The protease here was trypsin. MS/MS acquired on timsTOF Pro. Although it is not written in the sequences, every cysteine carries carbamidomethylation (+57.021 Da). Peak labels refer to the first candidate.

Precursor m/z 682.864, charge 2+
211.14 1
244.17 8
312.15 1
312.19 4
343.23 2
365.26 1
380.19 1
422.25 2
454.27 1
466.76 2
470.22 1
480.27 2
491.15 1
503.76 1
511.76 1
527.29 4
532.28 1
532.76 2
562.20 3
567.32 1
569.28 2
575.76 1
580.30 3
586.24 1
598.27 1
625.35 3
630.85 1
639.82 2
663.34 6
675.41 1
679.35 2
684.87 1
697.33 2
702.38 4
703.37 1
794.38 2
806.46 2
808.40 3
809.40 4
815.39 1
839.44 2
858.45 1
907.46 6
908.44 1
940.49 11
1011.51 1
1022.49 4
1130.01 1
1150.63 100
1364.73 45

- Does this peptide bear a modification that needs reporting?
  Nope.

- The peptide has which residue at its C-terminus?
  The residue is lysine (K).

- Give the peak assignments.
  y2 (244.17); y3 (343.23); y6 (702.38); y7 (839.44); y8 (940.49); y9^2 (527.29); y10 (1150.63); y11^2 (625.35); b3 (312.15); b6 (663.34); b7 (794.38); b9 (1022.49); b9^2 (511.76); y4-H2O (454.27); internal-PIT (312.19); internal-PITHMV (679.35)

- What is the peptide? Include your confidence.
  DVPITHMVEVPK [0.99]